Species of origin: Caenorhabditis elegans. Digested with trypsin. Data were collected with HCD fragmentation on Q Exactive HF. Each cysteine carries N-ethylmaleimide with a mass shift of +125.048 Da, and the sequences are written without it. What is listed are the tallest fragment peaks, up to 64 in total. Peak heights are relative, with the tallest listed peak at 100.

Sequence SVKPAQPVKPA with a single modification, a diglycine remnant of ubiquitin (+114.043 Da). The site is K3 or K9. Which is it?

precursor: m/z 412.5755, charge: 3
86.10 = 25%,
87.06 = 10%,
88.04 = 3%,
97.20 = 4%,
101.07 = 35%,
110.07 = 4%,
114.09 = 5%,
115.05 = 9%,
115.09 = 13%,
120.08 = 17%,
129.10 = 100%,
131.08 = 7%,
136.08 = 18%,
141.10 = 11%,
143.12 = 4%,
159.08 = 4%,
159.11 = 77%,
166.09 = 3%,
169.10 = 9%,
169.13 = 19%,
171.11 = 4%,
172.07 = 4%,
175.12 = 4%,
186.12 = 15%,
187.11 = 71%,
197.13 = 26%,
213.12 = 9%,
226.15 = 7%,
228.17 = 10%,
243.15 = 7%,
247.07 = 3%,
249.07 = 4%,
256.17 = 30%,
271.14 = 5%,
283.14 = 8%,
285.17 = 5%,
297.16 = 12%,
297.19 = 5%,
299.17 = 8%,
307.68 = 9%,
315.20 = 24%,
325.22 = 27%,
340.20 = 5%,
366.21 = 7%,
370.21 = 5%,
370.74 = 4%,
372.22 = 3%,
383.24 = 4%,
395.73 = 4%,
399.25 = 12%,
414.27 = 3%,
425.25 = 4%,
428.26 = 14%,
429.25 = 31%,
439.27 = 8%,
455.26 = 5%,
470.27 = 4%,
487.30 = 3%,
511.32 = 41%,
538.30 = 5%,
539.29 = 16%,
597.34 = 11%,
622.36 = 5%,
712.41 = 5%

Localized to K3: SVK(+114.04)PAQPVKPA. Ion(s) y5^2+ at 256.17, y5 at 511.32 and b5 at 597.34: match for K3, no match for K9.

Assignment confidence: 0.99
Marked peaks:
- 315.20: y3 +KPA
- 414.27: y4 +V
- 511.32: y5 +P
- 256.17: y5^2+
- 187.11: b2 +SV
- 429.25: b3 +K(+114.04)
- 597.34: b5 +PA
- 299.17: b5^2+
- 297.19: y3-H2O
- 622.36: y6-NH3
- 395.73: y8-NH3^2+
- 169.10: b2-H2O
- 159.11: a2
- 297.16: int. PAQ
- 325.22: int. PVK
- 439.27: int. VK(+114.04)P
- 539.29: int. K(+114.04)PAQ
- 101.07: Q immonium